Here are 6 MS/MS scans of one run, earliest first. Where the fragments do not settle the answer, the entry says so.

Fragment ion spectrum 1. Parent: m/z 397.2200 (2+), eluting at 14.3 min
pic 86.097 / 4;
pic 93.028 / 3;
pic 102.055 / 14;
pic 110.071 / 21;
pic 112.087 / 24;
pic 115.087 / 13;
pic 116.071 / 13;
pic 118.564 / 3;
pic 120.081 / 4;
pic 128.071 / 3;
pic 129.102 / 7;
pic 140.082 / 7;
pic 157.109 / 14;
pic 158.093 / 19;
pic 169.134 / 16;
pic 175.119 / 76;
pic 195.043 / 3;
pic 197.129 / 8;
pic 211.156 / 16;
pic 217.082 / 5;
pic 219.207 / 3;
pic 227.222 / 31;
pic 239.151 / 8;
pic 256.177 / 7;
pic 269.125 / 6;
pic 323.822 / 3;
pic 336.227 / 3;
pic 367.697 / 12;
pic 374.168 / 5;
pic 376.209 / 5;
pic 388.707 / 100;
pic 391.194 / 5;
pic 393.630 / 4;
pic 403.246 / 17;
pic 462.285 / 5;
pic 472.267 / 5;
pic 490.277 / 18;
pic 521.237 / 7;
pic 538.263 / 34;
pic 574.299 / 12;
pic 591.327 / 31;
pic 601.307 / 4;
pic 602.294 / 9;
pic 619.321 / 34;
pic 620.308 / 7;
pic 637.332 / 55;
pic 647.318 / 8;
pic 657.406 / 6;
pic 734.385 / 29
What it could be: no peptide assigned
Measured neutral mass: 792.425 Da

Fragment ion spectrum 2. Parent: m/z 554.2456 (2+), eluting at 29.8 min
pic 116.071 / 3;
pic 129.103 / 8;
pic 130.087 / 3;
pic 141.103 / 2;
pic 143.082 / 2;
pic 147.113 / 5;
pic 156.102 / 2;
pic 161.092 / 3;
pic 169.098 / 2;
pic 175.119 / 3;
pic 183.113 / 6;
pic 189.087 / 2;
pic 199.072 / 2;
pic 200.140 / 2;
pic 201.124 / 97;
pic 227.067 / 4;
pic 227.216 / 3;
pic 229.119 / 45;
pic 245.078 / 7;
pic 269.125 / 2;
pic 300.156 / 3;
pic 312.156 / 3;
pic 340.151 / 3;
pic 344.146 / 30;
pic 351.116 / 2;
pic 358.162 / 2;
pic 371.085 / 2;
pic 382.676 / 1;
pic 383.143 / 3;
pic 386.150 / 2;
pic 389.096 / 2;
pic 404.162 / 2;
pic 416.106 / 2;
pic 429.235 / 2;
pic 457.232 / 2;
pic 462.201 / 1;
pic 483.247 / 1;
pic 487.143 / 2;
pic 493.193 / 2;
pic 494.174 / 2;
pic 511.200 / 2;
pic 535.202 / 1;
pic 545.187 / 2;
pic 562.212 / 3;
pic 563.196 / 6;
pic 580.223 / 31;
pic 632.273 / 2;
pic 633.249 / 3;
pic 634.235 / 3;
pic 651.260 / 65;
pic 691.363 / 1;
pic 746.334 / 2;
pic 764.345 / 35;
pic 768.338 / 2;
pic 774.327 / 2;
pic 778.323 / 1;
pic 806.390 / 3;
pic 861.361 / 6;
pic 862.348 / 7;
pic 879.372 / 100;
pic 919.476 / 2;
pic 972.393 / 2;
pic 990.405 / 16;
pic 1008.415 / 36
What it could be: no peptide assigned
Measured neutral mass: 1106.477 Da

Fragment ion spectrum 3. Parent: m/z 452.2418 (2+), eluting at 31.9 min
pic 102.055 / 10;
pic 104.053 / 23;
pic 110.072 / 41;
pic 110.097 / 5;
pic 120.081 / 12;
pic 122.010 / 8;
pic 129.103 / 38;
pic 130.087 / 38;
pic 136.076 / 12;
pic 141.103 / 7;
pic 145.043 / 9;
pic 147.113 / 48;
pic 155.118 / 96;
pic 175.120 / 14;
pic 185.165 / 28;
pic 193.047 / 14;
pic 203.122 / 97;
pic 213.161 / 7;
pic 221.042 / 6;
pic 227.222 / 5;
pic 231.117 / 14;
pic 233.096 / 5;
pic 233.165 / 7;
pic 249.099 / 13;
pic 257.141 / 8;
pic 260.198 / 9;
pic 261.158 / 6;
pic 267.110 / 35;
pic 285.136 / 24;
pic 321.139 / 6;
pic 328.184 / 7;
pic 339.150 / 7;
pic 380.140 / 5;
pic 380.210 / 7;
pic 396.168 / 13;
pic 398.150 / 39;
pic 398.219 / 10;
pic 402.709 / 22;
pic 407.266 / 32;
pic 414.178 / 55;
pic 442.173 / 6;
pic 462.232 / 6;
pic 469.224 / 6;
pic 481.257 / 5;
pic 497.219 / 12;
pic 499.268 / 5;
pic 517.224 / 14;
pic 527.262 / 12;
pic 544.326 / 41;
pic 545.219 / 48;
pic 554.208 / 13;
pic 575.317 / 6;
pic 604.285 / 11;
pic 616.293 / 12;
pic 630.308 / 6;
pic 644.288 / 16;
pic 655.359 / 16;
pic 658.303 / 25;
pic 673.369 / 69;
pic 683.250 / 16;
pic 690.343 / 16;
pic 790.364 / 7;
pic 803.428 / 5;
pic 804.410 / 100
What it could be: {"VMEHFIK": "95%"}
Formula: C42H66N10O10S; Monoisotopic mass: 902.4684 Da; Intensity explained: 70%; Taxon: Danio rerio; Measured neutral mass: 902.469 Da
Fragment ions: y1+ (147.113), y2+ (260.198), y3+ (407.266), y4+ (544.326), y5+ (673.369), y6+ (804.410), y6++ (402.709), b2+ (231.117), b4+ (497.219), b5+ (644.288), y1-H2O+ (129.103), y1-NH3+ (130.087), y5-H2O+ (655.359), y5-H2O++ (328.184), a2+ (203.122), a4+ (469.224), a5+ (616.293), internal EH-H2O (249.099), internal HF-CO (257.141), internal EH (267.110), internal HF (285.136), internal MEH-H2O (380.140), internal EHF-H2O (396.168), internal MEH (398.150), internal HFI (398.219), internal EHF (414.178), internal EHFI (527.262), internal MEHF (545.219), immonium E (102.055), immonium M (104.053), immonium H (110.072), immonium F (120.081)

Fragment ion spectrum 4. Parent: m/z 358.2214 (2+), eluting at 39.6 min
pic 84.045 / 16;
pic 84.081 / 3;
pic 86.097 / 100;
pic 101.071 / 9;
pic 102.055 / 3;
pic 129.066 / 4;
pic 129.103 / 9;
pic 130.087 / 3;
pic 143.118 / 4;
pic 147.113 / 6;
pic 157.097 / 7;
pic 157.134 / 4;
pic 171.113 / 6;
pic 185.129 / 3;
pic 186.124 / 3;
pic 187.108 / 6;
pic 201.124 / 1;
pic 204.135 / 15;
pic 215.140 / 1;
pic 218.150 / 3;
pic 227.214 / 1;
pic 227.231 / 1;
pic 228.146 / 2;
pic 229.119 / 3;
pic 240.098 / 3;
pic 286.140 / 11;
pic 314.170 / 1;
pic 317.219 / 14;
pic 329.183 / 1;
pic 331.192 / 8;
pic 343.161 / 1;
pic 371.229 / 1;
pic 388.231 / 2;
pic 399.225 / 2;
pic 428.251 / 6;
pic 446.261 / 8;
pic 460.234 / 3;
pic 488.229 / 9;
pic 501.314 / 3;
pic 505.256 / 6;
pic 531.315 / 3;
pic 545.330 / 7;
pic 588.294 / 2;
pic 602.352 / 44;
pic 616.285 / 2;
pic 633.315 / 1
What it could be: {"LGVELGK": "98%"}
Formula: C32H58N8O10; Monoisotopic mass: 714.4276 Da; Intensity explained: 78%; Measured neutral mass: 714.428 Da
Fragment ions: y1+ (147.113), y2+ (204.135), y3+ (317.219), y4+ (446.261), y5+ (545.330), y6+ (602.352), b2+ (171.113), b4+ (399.225), y1-H2O+ (129.103), y1-NH3+ (130.087), y2-H2O+ (186.124), y2-NH3+ (187.108), y4-H2O+ (428.251), a2+ (143.118), a4+ (371.229), internal GV (157.097), internal VE-CO (201.124), internal VE (229.119), internal GVE (286.140), immonium E-H2O (84.045), immonium K-NH3 (84.081), immonium L/I (86.097), immonium E (102.055)

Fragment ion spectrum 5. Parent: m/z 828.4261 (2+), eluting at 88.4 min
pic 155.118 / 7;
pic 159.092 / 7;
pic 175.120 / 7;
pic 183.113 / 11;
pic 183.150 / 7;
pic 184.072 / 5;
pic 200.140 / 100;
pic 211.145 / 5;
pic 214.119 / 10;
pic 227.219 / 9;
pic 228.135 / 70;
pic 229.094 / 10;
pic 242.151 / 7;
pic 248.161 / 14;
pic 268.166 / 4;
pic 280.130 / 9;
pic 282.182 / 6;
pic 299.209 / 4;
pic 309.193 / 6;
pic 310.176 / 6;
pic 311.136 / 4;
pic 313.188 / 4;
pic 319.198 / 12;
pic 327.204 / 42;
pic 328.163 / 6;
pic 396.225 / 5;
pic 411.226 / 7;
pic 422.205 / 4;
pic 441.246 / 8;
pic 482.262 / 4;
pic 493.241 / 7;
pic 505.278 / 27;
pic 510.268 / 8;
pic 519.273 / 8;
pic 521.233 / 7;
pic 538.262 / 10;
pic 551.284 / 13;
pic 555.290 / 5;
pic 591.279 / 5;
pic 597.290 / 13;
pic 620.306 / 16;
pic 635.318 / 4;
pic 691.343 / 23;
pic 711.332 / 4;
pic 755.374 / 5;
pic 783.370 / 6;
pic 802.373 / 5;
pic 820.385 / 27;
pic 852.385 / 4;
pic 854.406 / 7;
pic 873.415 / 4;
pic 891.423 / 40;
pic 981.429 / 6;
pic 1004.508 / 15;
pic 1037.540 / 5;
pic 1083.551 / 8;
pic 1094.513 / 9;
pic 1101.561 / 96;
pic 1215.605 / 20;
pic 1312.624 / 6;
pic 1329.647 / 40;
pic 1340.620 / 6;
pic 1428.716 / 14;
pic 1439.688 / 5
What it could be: not identified
Measured neutral mass: 1654.838 Da

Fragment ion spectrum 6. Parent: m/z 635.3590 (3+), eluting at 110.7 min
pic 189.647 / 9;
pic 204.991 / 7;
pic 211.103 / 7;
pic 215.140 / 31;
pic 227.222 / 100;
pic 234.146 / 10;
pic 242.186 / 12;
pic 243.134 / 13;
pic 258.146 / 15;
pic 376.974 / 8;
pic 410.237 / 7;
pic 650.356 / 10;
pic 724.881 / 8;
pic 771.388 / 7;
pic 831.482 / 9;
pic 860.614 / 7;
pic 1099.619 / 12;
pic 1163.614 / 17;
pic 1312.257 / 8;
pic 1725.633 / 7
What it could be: unassigned
Measured neutral mass: 1903.055 Da

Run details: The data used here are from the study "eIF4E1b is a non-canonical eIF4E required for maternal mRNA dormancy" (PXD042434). The biological source of the sample is Danio rerio. The proteins were cleaved with trypsin. The spectra were recorded with HCD fragmentation.